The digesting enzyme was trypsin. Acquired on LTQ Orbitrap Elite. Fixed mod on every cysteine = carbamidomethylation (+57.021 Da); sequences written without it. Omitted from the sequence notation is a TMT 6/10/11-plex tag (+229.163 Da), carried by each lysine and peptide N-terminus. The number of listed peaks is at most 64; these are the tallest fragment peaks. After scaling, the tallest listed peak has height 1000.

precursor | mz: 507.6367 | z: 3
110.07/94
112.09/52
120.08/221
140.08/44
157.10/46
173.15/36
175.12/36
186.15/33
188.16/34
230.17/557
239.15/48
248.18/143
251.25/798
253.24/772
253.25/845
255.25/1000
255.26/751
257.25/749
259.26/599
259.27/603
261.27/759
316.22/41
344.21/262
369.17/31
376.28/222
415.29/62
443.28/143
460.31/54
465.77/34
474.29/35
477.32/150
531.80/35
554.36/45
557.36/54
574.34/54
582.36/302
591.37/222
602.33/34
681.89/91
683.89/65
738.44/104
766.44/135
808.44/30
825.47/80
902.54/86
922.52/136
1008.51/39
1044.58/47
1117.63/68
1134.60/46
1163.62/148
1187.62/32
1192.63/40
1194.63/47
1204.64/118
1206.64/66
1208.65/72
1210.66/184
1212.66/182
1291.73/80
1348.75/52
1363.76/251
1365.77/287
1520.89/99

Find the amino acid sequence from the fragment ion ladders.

Precursor at m/z 507.6367 and 3+, hence neutral mass 1519.888 Da.

y ladder (C-terminus first), start = water + proton (19.018):
y1 376.28: +357.26 = K(+229.16)
y2 477.32: +101.04 = T
y3 591.37: +114.05 = N
y4 738.44: +147.07 = F
y5 825.47: +87.03 = S
y6 922.52: +97.05 = P
Step from the last y ion to MH+: 598.38 = a stretch that the mass alone does not identify

b ions in order from the N-terminus, measured from a proton (1.007):
b1 344.21: +343.20 = N with the terminal +229.16
b2 443.28: +99.07 = V
b(n) 1044.58: +601.30 = a stretch that the mass alone does not identify
Difference between MH+ less water and the last b ion: 458.30 = perhaps K(+229.16) + T (order unknown)

Across the two ladders, b 443.28 to the complement of y 922.52: 156.10 = R

Spectrum assigned to NVRPSFNTK (calc. 1519.888 Da).

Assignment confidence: 90%
Annotation: 112.09 [immonium R-NH3], 120.08 [immonium F], 230.17 [whole tag], 316.22 [a1], 344.21 [b1], 376.28 [y1], 415.29 [a2], 443.28 [b2], 465.77 [b6++], 477.32 [y2], 574.34 [y3-NH3], 582.36 [b3-NH3], 591.37 [y3], 738.44 [y4], 766.44 [b5-NH3], 808.44 [y5-NH3], 825.47 [y5], 922.52 [y6], 1044.58 [b7], 1520.89 [precursor]